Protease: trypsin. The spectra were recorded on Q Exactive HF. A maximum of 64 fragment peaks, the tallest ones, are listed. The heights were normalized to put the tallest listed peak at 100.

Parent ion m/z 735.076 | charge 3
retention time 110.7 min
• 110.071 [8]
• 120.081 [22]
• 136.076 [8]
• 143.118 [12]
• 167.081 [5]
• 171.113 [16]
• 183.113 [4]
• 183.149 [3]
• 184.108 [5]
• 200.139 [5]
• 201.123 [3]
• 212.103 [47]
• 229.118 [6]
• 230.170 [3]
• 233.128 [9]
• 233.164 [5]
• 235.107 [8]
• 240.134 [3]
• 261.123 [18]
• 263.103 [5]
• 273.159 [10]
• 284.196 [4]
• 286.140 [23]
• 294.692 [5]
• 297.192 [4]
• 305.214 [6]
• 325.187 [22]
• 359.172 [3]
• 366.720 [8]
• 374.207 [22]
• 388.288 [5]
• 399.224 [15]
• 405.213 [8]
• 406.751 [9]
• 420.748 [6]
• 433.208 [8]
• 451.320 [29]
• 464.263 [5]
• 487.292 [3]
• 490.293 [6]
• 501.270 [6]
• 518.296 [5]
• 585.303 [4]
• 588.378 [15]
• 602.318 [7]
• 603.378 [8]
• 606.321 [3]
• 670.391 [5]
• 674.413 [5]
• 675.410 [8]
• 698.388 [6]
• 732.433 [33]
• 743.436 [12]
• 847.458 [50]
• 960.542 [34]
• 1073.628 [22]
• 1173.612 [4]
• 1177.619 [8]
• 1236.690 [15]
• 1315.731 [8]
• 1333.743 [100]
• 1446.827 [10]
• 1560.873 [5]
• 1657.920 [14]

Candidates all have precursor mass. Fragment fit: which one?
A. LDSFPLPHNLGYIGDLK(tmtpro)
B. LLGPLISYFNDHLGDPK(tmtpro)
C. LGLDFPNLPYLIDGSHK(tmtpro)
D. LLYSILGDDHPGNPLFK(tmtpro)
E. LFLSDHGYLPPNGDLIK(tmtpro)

Result: C, LGLDFPNLPYLIDGSHK(tmtpro). Matching the b and y ions to the spectrum gives 2 for A, 2 for B, 17 for C, 2 for D and 1 for E.

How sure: 99%
Identified fragments: 451.320 = y1+, 588.378 = y2+, 294.692 = y2++, 675.410 = y3+, 732.433 = y4+, 366.720 = y4++, 847.458 = y5+, 960.542 = y6+, 1073.628 = y7+, 1236.690 = y8+, 1333.743 = y9+, 1446.827 = y10+, 1560.873 = y11+, 1657.920 = y12+, 171.113 = b2+, 284.196 = b3+, 399.224 = b4+, 1315.731 = y9-H2O+, 143.118 = a2+, 184.108 = int. PN-CO, 201.123 = int. LD-CO, 212.103 = int. PN, 229.118 = int. LD, 233.128 = int. PY-CO, 235.107 = int. DF-CO, 261.123 = int. PY, 263.103 = int. DF, 286.140 = int. GLD, 325.187 = int. PNL, 359.172 = int. FPN, 374.207 = int. LPY, 433.208 = int. GLDF, 487.292 = int. LPYL, 585.303 = int. PNLPY, 602.318 = int. PYLID, 698.388 = int. PNLPYL, 110.071 = H immonium, 120.081 = F immonium, 136.076 = Y immonium, 305.214 = cleaved tag